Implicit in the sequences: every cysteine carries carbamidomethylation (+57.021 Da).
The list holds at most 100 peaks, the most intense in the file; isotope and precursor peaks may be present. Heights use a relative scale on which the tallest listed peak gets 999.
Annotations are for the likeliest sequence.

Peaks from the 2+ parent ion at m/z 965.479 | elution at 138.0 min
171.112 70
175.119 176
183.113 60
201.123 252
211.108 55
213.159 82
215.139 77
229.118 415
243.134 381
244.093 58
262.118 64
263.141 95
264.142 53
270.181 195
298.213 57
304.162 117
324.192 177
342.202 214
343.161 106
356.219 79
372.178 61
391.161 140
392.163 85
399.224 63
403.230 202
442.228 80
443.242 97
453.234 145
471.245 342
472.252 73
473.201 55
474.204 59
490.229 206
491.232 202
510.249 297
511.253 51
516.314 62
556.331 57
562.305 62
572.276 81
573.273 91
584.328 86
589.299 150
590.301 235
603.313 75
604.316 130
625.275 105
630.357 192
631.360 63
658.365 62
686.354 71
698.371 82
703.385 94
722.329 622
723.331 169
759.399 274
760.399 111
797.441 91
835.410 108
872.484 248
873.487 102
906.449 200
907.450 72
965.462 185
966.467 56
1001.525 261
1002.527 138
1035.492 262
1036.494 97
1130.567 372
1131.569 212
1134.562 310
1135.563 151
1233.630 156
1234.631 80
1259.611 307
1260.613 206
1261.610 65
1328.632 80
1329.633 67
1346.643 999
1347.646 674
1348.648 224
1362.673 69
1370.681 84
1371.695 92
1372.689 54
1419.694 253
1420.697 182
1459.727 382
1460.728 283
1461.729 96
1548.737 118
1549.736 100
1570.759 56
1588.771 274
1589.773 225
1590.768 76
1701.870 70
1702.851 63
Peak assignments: 175.119 y1; 201.123 a2; 211.108 b2-H2O; 213.159 internal VI; 215.139 internal IE-CO; 229.118 b2; 243.134 internal IE; 244.093 internal EN; 304.162 y2; 324.192 b3-H2O; 342.202 b3; 356.219 internal IEL; 372.178 internal EEI; 403.230 y3; 453.234 b4-H2O; 471.245 b4; 472.252 b4 M+1; 516.314 y4; 556.331 a5; 584.328 b5; 630.357 y5; 631.360 y5 M+1; 759.399 y6; 760.399 y6 M+1; 872.484 y7; 873.487 y7 M+1; 1001.525 y8; 1002.527 y8 M+1; 1130.567 y9; 1131.569 y9 M+1; 1259.611 y10; 1260.613 y10 M+1; 1261.610 y10 M+2; 1328.632 y11-H2O; 1329.633 y11-H2O M+1; 1346.643 y11; 1347.646 y11 M+1; 1348.648 y11 M+2; 1459.727 y12; 1460.728 y12 M+1; 1461.729 y12 M+2; 1570.759 y13-H2O; 1588.771 y13; 1589.773 y13 M+1; 1590.768 y13 M+2
Suggested sequence: EVIELSEEEIENIVER (probable)
Theoretical neutral mass: 1928.9579 Da; Intensity explained: 57%; Bonds covered: 14 of 15; Organism: Aquifex aeolicus; Neutral mass: 1928.943 Da; Order not shown by the fragments: E1-V2

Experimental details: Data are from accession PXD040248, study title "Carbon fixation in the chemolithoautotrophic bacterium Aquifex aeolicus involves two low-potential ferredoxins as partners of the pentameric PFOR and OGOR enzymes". Species of origin: Aquifex aeolicus. Conditions of this sample: strain: VF5; material: cells; medium: SME mineral medium with thiosulfate under H2/CO2; time: late exponential phase; extract: total protein extract (5% SDS), S-Trap digestion. The proteins had been digested by trypsin. Instrument used: Q Exactive. Fragmentation used: HCD.